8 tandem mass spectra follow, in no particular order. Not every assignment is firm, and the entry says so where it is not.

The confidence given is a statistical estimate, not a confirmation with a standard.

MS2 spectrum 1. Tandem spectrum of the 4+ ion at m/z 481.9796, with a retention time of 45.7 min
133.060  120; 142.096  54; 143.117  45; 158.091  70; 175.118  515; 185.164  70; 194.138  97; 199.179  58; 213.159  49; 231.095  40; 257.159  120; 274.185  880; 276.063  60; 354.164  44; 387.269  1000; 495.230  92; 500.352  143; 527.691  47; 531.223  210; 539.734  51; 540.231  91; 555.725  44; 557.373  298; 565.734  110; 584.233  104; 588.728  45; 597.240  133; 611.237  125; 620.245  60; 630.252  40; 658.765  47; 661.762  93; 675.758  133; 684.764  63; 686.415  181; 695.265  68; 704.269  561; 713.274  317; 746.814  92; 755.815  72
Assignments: 175.12 -> y1 +R, 274.19 -> y2 +V, 387.27 -> y3 +I, 194.14 -> y3^2, 500.35 -> y4 +L, 557.37 -> y5 +G, 686.42 -> y6 +E, 158.09 -> y1-NH3, 257.16 -> y2-NH3, 354.16 -> b3-H2O, 231.10 -> a2, 185.16 -> internal IV-CO, 213.16 -> internal IV, 276.06 -> internal DC[+57.0215]
Assignment: EELIAELQDC[+57.0215]EGLIVR with a calcium ion in place of two protons (+37.947 Da) (unlocalised) [40%]

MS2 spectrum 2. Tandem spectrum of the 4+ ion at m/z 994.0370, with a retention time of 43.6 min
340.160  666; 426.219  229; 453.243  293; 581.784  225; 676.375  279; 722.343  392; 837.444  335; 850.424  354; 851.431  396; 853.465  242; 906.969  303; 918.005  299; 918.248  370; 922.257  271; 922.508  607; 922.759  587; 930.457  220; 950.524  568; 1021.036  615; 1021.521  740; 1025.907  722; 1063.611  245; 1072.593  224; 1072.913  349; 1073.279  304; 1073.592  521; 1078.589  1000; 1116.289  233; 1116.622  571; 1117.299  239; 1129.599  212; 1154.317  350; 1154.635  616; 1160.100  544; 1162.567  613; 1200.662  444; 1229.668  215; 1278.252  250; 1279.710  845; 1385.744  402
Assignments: 837.44 -> y7, 950.52 -> y8 +L, 1063.61 -> y9 +I, 1200.66 -> y10 +H, 1385.74 -> y12 +GQ, 1116.62 -> y20^2, 1279.71 -> y23^2 +PQT, 853.47 -> y23^3, 1025.91 -> y28^3, 1078.59 -> y30^3 +GT, 1116.29 -> y31^3 +L, 1154.32 -> y32^3 +N, 922.26 -> y34^4 +PQ, 722.34 -> b7-NH3, 340.16 -> internal PQN, 453.24 -> internal PQNL, 922.51 -> y34^4 M+1, 922.76 -> y34^4 M+2
Assignment: QASPQNLGTPGLLHPQTSPLLHSLVGQHILSVQQFTK isolated at M+1 [40%]; else QASPQN[+0.9840]LGTPGLLHPQTSPLLHSLVGQHILSVQQFTK [25%]; else Q[+0.9840]ASPQNLGTPGLLHPQTSPLLHSLVGQHILSVQQFTK [10%]; else QASPQ[+0.9840]NLGTPGLLHPQTSPLLHSLVGQHILSVQQFTK [5%]

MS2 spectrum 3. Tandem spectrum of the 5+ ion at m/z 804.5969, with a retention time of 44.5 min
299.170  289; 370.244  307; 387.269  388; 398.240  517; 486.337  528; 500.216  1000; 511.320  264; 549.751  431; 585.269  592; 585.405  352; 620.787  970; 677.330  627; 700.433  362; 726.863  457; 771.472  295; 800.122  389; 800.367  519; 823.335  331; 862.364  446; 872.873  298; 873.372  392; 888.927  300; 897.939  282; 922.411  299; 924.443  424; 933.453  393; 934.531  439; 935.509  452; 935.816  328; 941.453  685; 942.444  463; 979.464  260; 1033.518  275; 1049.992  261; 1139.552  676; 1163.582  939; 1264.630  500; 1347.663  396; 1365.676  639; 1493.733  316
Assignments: 387.27 -> y3 +VLR, 486.34 -> y4 +V, 585.41 -> y5 +V, 700.43 -> y6 +D, 771.47 -> y7 +A, 934.53 -> y8 +Y, 1264.63 -> y35^3, 299.17 -> b4, 398.24 -> b5 +V, 511.32 -> b6 +L, 370.24 -> y3-NH3, 1163.58 -> y10-H2O, 941.45 -> y16-H2O^2, 1347.66 -> y24-H2O^2
Assignment: LGGAVLSFSEATSSVQKGESLADSVQTM[+57.0215]SC[+57.0215]YADVVVLR [10%]; else LGGAVLSFSEATSSVQK[+57.0215]GESLADSVQTMSC[+57.0215]YADVVVLR [10%]; else LGGAVLSFSE[+57.0215]ATSSVQKGESLADSVQTMSC[+57.0215]YADVVVLR [5%]; else LGGAVLSFSEATSSVQKGE[+57.0215]SLADSVQTMSC[+57.0215]YADVVVLR [5%]

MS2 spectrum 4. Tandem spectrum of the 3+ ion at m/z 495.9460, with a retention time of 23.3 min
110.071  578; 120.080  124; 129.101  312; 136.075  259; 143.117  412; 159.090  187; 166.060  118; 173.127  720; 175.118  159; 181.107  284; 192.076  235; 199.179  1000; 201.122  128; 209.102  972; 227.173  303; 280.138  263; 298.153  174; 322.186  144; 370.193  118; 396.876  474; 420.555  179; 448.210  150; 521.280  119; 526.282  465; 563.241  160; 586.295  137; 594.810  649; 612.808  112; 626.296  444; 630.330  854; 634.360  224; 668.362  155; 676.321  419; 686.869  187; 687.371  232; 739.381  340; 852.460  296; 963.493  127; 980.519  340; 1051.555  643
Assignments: 175.12 -> y1 +R, 626.30 -> y4 +EQH[+57.0215], 739.38 -> y5 +L, 370.19 -> y5^2, 852.46 -> y6 +L, 980.52 -> y7 +Q, 1051.56 -> y8 +A, 526.28 -> y8^2, 594.81 -> y9^2 +H, 396.88 -> y9^3, 630.33 -> y10^2 +A, 420.56 -> y10^3, 686.87 -> y11^2 +I, 227.17 -> b2 +II, 634.36 -> b6, 963.49 -> y7-NH3, 586.30 -> y9-NH3^2, 199.18 -> a2, 181.11 -> internal AH-CO, 209.10 -> internal AH, 280.14 -> internal AHA, 322.19 -> internal IAH, 110.07 -> Imm-H, 687.37 -> y11^2 M+1
Assignment: IIAHAQLLEQH[+57.0215]R [55%]; else IIAHAQLLE[+57.0215]QHR [20%]

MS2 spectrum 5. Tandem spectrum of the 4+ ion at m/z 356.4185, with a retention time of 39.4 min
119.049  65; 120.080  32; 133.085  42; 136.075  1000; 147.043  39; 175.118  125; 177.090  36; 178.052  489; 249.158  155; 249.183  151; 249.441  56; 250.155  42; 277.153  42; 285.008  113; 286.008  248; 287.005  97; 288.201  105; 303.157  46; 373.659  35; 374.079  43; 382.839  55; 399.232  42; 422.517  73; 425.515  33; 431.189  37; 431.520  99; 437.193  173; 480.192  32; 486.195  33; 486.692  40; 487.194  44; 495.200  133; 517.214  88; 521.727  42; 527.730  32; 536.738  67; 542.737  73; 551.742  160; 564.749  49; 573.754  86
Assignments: 175.12 -> y1 +R, 288.20 -> y2 +L, 517.21 -> y8^2, 573.75 -> y9^2 +L, 277.15 -> b2 +LY, 399.23 -> y3-H2O, 564.75 -> y9-H2O^2, 249.16 -> a2, 120.08 -> Imm-F, 136.08 -> Imm-Y
Assignment: LYLNETFSELR with a calcium ion in place of two protons (+37.947 Da) (unlocalised) [40%]

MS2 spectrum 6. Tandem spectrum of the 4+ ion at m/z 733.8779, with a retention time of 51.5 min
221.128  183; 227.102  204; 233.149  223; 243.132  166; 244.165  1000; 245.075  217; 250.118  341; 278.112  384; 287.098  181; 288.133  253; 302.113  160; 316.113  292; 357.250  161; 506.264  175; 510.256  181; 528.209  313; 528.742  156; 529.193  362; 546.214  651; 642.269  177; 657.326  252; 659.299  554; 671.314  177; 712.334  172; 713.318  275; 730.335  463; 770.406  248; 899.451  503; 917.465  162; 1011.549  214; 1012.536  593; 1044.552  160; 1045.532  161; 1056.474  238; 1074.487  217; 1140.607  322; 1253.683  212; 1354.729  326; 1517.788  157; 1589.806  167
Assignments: 244.17 -> y2 +PK, 357.25 -> y3 +L, 1011.55 -> y8, 1140.61 -> y9 +E, 1253.68 -> y10 +L, 1354.73 -> y11 +T, 1517.79 -> y12 +Y, 1045.53 -> y18^2, 546.21 -> b6, 659.30 -> b7 +I, 730.34 -> b8 +A, 528.21 -> b6-H2O, 712.33 -> b8-H2O, 243.13 -> internal LE, 245.08 -> internal DE, 316.11 -> internal DEA
Assignment: [+57.0215]-SGTDGAIALTGVDEAYTLEEFQHLLPK [30%]; else SGTD[+57.0215]GAIALTGVDEAYTLEEFQHLLPK [5%]

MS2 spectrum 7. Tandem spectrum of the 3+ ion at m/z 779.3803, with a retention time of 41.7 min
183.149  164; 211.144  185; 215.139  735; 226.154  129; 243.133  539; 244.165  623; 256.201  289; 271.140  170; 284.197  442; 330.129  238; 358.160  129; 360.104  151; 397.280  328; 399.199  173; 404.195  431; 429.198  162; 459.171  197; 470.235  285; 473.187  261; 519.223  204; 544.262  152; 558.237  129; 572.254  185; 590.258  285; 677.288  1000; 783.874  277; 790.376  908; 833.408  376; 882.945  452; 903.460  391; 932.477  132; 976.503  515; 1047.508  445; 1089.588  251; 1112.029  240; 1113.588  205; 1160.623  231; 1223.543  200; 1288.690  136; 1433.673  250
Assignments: 244.17 -> y2 +PK, 404.20 -> y3 +C[+57.0215], 519.22 -> y4 +D, 590.26 -> y5 +A, 677.29 -> y6 +S, 790.38 -> y7 +L, 903.46 -> y8 +I, 1113.59 -> y10 +PL, 783.87 -> y14^2, 833.41 -> y15^2 +V, 882.95 -> y16^2 +V, 932.48 -> y17^2 +V, 1047.51 -> y19^2 +DD, 1112.03 -> y20^2 +E, 243.13 -> b2 +IE, 358.16 -> b3 +D, 473.19 -> b4 +D, 572.25 -> b5 +V, 1223.54 -> b11, 1433.67 -> b13 +PL, 226.15 -> y2-H2O, 215.14 -> a2, 544.26 -> a5, 183.15 -> internal PL-CO, 211.14 -> internal PL, 330.13 -> internal DDV, 360.10 -> internal EDD, 429.20 -> internal DDVV, 459.17 -> internal EDDV
Assignment: IEDDVVVTQDSPLILSADC[+57.0215]PK, carrying a sodium ion in place of a proton (+21.982 Da) at an undetermined site [90%]

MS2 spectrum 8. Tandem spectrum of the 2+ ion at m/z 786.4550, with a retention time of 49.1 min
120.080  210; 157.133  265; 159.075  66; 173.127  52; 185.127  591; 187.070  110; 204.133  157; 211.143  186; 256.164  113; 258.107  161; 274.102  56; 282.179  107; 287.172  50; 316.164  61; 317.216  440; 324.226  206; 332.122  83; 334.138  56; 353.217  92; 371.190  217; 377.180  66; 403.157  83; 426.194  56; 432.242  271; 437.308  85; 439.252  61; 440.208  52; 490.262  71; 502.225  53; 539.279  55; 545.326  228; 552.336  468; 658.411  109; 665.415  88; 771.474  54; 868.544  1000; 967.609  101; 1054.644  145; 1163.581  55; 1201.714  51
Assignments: nothing assigned
Assignment: not identified

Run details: Sample: Homo sapiens. The study asks how CAD (trifunctional carbamoyl-phosphate synthase, aspartate transcarbamoylase, dihydroorotase) promotes cancer cell proliferation. FLAG-tagged CAD was affinity-purified from stably expressing HepG2 cells, and co-purifying proteins were identified by tandem mass spectrometry. enzyme=trypsin. Instrument and fragmentation method: Q Exactive, HCD.